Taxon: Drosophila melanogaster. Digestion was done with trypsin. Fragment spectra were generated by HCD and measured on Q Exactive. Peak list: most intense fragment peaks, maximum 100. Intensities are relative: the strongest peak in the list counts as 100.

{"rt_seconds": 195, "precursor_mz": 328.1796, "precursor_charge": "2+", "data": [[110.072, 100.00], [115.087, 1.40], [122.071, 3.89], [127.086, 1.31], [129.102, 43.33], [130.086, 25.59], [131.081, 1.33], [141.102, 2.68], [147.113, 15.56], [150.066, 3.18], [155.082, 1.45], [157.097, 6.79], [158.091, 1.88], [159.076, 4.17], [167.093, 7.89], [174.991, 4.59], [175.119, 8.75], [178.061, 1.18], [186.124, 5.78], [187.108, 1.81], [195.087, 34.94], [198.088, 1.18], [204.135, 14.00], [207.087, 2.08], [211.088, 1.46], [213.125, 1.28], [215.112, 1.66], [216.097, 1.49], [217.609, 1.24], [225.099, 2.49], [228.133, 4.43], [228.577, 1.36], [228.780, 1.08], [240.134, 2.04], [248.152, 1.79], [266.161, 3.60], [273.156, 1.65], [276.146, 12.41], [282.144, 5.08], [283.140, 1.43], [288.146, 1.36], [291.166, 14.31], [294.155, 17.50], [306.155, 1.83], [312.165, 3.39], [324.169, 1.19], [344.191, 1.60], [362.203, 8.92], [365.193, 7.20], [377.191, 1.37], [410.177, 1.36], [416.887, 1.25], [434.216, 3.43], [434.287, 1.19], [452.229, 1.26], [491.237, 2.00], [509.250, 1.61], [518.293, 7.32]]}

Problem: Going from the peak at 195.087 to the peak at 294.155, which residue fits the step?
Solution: Subtraction gives 99.068, which matches the residue mass of valine (V) (99.068).

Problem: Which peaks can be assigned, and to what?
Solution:
147.113	y1 +K
204.135	y2 +G
291.166	y3 +S
362.203	y4 +A
518.293	y6 +GV
195.087	b2 +HG
294.155	b3 +V
365.193	b4 +A
452.229	b5 +S
509.250	b6 +G
129.102	y1-18
130.086	y1-17
186.124	y2-18
187.108	y2-17
273.156	y3-18
344.191	y4-18
276.146	b3-18
434.216	b5-18
217.609	b5-18(2+)
491.237	b6-18
167.093	a2
266.161	a3
131.081	internal-AS-28
157.097	internal-GV
159.076	internal-AS
198.088	internal-ASG-18
216.097	internal-ASG
228.133	internal-GVA
110.072	immonium H

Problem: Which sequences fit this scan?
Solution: HGVASGK (99%)

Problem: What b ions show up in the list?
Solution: b2, b3, b4, b5 and b6.

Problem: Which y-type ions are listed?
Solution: y1, y2, y3, y4 and y6.